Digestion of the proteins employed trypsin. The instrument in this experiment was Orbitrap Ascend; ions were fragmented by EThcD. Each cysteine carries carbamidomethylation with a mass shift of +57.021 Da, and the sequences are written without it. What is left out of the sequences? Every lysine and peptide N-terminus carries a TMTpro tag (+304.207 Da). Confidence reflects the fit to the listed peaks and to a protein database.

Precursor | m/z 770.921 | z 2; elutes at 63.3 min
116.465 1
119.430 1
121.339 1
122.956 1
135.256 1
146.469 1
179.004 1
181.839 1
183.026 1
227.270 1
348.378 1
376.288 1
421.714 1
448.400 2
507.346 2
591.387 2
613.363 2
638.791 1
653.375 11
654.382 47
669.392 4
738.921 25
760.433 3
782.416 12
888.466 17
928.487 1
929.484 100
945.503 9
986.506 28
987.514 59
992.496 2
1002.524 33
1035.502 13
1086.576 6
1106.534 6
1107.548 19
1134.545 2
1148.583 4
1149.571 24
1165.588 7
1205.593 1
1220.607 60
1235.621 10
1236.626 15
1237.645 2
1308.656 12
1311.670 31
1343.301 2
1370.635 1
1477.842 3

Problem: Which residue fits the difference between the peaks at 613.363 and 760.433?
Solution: The gap amounts to 147.070; the matching residue is phenylalanine (F) at residue mass 147.068.

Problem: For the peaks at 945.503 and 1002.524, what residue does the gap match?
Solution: The difference is 57.021, which corresponds to glycine (G), residue mass 57.021.

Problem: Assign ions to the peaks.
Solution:
mz,ion
929.484,z5
987.514,z6+H
654.382,z3+H
1002.524,y6
986.506,z6
738.921,precursor-CH4SO++
1149.571,z7
1107.548,c7
888.466,c5-H
1035.502,c6-H
782.416,z4
653.375,z3
945.503,y5
1165.588,y7
1106.534,c7-H
669.392,y3
760.433,c4
507.346,z2+H
613.363,c3

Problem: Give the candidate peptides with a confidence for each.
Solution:
1. AYGFEM[+15.9949]AK (99%)

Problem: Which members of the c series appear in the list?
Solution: c3, c4 and c7.